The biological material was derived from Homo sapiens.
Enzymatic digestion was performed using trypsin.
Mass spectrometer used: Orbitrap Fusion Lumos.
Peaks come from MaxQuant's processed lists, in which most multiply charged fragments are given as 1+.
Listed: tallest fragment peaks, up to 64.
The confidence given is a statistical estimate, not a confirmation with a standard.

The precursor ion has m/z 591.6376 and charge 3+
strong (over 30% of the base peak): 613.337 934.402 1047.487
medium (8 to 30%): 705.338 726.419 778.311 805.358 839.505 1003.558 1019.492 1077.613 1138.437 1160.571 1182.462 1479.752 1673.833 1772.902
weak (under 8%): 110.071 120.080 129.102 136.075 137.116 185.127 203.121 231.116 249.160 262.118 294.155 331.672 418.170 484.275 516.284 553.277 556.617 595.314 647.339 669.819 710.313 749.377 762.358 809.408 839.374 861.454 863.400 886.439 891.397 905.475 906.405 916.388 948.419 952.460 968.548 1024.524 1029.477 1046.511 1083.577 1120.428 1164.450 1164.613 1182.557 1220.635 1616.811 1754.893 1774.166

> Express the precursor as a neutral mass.
1771.891 Da, from (m/z − 1.00728) × 3.

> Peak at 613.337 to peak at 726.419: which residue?
The match is leucine or isoleucine (L/I): gap 113.082, residue mass 113.084.

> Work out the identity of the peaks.
imm H at 110.071, a2 at 129.102, y1 at 185.127, b3 at 294.155, y4 at 516.284, b6 at 553.277, y5 at 613.337, y6 at 726.419, b8 at 805.358, y7 at 839.505, a9 at 906.405, b9-H2O at 916.388, b9 at 934.402, y8 at 968.548, a10 at 1019.492, b10-H2O at 1029.477, b10 at 1047.487, y9 at 1083.577, b11 at 1160.571, y10 at 1220.635, y13 at 1479.752, y14 at 1616.811, y15 at 1673.833, parent at 1772.902

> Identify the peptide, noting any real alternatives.
VGHSTAHDEIIPMSIR[+10.0083] (confidence 99%)